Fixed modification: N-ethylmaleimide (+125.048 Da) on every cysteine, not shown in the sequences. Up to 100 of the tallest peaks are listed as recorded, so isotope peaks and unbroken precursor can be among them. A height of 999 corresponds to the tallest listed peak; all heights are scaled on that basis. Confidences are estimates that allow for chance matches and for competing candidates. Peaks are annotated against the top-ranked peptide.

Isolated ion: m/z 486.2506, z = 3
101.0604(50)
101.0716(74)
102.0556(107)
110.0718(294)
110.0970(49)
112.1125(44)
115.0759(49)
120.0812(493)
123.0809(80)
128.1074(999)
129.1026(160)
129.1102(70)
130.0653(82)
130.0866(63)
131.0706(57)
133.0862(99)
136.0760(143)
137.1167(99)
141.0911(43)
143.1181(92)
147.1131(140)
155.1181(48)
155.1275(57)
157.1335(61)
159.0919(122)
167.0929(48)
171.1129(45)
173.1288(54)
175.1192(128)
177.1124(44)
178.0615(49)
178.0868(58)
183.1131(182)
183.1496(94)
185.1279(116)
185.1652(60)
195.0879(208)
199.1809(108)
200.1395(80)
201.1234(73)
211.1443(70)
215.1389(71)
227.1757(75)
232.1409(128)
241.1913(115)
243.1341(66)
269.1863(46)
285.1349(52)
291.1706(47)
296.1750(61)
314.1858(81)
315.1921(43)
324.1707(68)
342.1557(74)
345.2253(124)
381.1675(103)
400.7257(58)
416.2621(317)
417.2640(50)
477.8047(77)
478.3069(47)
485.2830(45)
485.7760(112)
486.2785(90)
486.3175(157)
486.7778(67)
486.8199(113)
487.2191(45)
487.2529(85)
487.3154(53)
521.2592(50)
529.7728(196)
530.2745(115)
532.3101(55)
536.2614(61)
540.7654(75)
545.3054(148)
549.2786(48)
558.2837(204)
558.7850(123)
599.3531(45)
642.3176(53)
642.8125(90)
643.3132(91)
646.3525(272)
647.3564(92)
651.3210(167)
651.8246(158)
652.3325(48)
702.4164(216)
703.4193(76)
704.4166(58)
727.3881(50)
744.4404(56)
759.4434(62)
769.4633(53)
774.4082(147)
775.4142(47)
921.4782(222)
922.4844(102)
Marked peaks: y1 = 175.1192 | y2 = 232.1409 | y3 = 345.2253 | y4 = 416.2621 | y5 = 545.3054 | y6 = 646.3525 | y7 = 774.4082 | y8 = 921.4782 | y9 2+ = 529.7728 | y10 2+ = 558.2837 | y11 2+ = 651.3210 | b4 = 536.2614 | y9-NH3 2+ = 521.2592 | y10-H2O 2+ = 549.2786 | y11-H2O 2+ = 642.3176 | y11-NH3 2+ = 642.8125 | b2-H2O = 324.1707 | a1 = 128.1074 | a2 = 314.1858 | int LG-CO = 143.1181 | int AL-CO = 157.1335 | int GH-CO = 167.0929 | int LG = 171.1129 | int AL = 185.1279 | int GH = 195.0879 | int HF = 285.1349 | int GHF = 342.1557 | int WGH = 381.1675 | Imm-Q = 101.0716 | Imm-E = 102.0556 | Imm-H = 110.0718 | Imm-F = 120.0812 | Imm-W = 159.0919 | a1 M+1 = 129.1102 | y4 M+1 = 417.2640 | y9 2+ M+1 = 530.2745 | y10 2+ M+1 = 558.7850 | y11-NH3 2+ M+1 = 643.3132 | y6 M+1 = 647.3564 | y11 2+ M+1 = 651.8246 | y11 2+ M+2 = 652.3325 | y7 M+1 = 775.4142 | y8 M+1 = 922.4844
Candidates, best first:
* (+42.01)-LWGHFQTEALGR: 90%
Mods: acetylation on the N-terminus; Theoretical neutral mass: 1455.7259 Da; Error: +2.8 ppm; Bonds covered: 11 of 11; Source protein: beta-N-acetylhexosaminidase (Hexo1, Q0E8H9); Location: 403-414; Organism: Drosophila melanogaster; Measured neutral mass: 1455.730 Da; Stretches of unproven order: none

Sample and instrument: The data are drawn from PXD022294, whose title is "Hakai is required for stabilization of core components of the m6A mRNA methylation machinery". Organism: Drosophila melanogaster. Experimental condition: strain: S2R+; material: cells; silac mix: Hakai knockdown (heavy) vs lacZ control knockdown (light), forward. The protease used was trypsin. Data were collected with HCD fragmentation on Q Exactive Plus.